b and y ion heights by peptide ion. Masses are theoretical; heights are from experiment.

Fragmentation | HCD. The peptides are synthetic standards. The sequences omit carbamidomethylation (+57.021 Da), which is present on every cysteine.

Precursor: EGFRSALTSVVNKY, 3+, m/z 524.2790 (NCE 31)
#1 182.081 = 0.510 [y1]
#2 187.071 = 0.030 [b2]
#3 262.147 = 0.040 [y4++]
#4 310.176 = 0.440 [y2]
#5 311.682 = 0.050 [y5++]
#6 324.659 = 0.050 [b6++]
#7 355.198 = 0.050 [y6++]
#8 381.201 = 0.040 [b7++]
#9 405.721 = 0.050 [y7++]
#10 424.219 = 0.520 [y3]
#11 431.725 = 0.060 [b8++]
#12 475.241 = 0.020 [b9++]
#13 490.241 = 0.030 [b4]
#14 523.287 = 1.000 [y4]
#15 577.273 = 0.030 [b5]
#16 622.356 = 0.380 [y5]
#17 648.310 = 0.440 [b6]
#18 692.883 = 0.020 [y12++]
#19 709.388 = 0.570 [y6]
#20 721.394 = 0.040 [y13++]
#21 761.394 = 0.550 [b7]
#22 810.436 = 0.240 [y7]
#23 862.442 = 0.160 [b8]
#24 949.474 = 0.180 [b9]
#25 1048.542 = 0.050 [b10]
#26 1261.654 = 0.020 [b12]

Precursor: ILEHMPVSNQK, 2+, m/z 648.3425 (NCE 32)
#1 147.113 = 0.100 [y1]
#2 227.175 = 0.150 [b2]
#3 275.171 = 0.050 [y2]
#4 389.214 = 0.060 [y3]
#5 470.737 = 0.210 [y8++]
#6 476.246 = 0.200 [y4]
#7 493.277 = 0.230 [b4]
#8 535.258 = 0.100 [y9++]
#9 575.315 = 0.030 [y5]
#10 591.800 = 0.120 [y10++]
#11 624.317 = 0.320 [b5]
#12 672.367 = 1.000 [y6]
#13 803.408 = 0.340 [y7]
#14 820.439 = 0.070 [b7]
#15 940.467 = 0.140 [y8]
#16 1021.514 = 0.040 [b9]
#17 1069.510 = 0.120 [y9]
#18 1149.572 = 0.010 [b10]

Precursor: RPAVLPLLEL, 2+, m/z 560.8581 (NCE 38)
#1 132.102 = 0.130 [y1]
#2 261.145 = 0.030 [y2]
#3 269.179 = 0.040 [b5++]
#4 317.705 = 0.150 [b6++]
#5 374.229 = 0.010 [y3]
#6 424.267 = 0.090 [b4]
#7 537.351 = 0.580 [b5]
#8 634.404 = 0.030 [b6]
#9 747.488 = 1.000 [b7]
#10 860.572 = 0.320 [b8]
#11 989.614 = 0.120 [b9]

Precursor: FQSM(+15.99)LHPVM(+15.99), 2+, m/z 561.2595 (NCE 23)
#1 166.053 = 0.880 [y1]
#2 265.122 = 0.010 [y2]
#3 276.134 = 0.680 [b2]
#4 362.174 = 0.250 [y3]
#5 363.166 = 0.060 [b3]
#6 423.696 = 0.010 [y7++]
#7 478.737 = 0.090 [b8++]
#8 487.725 = 0.140 [y8++]
#9 499.233 = 0.080 [y4]
#10 510.202 = 0.030 [b4]
#11 612.317 = 0.060 [y5]
#12 623.286 = 0.100 [b5]
#13 759.353 = 0.070 [y6]
#14 760.345 = 0.160 [b6]
#15 846.385 = 1.000 [y7]
#16 974.443 = 0.030 [y8]

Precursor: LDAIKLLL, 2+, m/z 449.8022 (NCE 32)
#1 132.102 = 1.000 [y1]
#2 229.118 = 0.670 [b2]
#3 245.186 = 0.360 [y2]
#4 300.155 = 0.400 [b3]
#5 486.365 = 0.410 [y4]
#6 541.334 = 0.560 [b5]
#7 654.419 = 0.810 [b6]
#8 670.486 = 0.270 [y6]
#9 767.503 = 0.270 [b7]
#10 785.513 = 0.240 [y7]

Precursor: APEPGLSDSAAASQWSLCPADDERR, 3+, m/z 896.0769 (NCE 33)
#1 166.114 = 0.040 [y2++]
#2 169.097 = 0.490 [b2]
#3 175.119 = 0.290 [y1]
#4 230.635 = 0.080 [y3++]
#5 288.148 = 0.110 [y4++]
#6 298.140 = 0.260 [b3]
#7 331.220 = 0.170 [y2]
#8 381.180 = 0.030 [y6++]
#9 429.707 = 0.080 [y7++]
#10 452.214 = 0.070 [b5]
#11 460.263 = 0.270 [y3]
#12 509.722 = 0.050 [y8++]
#13 575.290 = 0.270 [y4]
#14 609.780 = 0.090 [y10++]
#15 702.820 = 0.050 [y11++]
#16 761.354 = 0.030 [y6]
#17 766.849 = 0.040 [y12++]
#18 767.357 = 0.040 [b8]
#19 810.365 = 0.110 [y13++]
#20 845.884 = 0.160 [y14++]
#21 858.406 = 0.090 [y7]
#22 881.402 = 0.240 [y15++]
#23 916.921 = 0.180 [y16++]
#24 960.437 = 0.810 [y17++]
#25 996.463 = 0.020 [b11]
#26 1017.950 = 0.260 [y18++]
#27 1018.437 = 0.300 [y8]
#28 1061.466 = 0.620 [y19++]
#29 1118.008 = 0.170 [y20++]
#30 1146.519 = 0.400 [y21++]
#31 1195.046 = 1.000 [y22++]
#32 1218.553 = 0.020 [y10]
#33 1259.567 = 0.100 [y23++]
#34 1308.093 = 0.020 [y24++]
#35 1532.691 = 0.020 [y12]

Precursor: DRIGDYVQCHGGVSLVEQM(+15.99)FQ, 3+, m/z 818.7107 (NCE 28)
#1 147.076 = 1.000 [y1]
#2 272.135 = 0.030 [b2]
#3 294.145 = 0.690 [y2]
#4 385.219 = 0.020 [b3]
#5 441.180 = 0.190 [y3]
#6 557.268 = 0.150 [b5]
#7 569.239 = 0.060 [y4]
#8 622.777 = 0.050 [b10++]
#9 651.288 = 0.090 [b11++]
#10 679.799 = 0.220 [b12++]
#11 698.281 = 0.050 [y5]
#12 720.331 = 0.050 [b6]
#13 729.333 = 0.370 [b13++]
#14 772.849 = 0.470 [b14++]
#15 829.391 = 0.620 [b15++]
#16 878.925 = 0.820 [b16++]
#17 943.447 = 0.630 [b17++]
#18 947.458 = 0.080 [b8]
#19 1007.476 = 0.550 [b18++]
#20 1080.994 = 0.350 [b19++]
#21 1107.489 = 0.050 [b9]
#22 1154.528 = 0.110 [b20++]
#23 1244.548 = 0.060 [b10]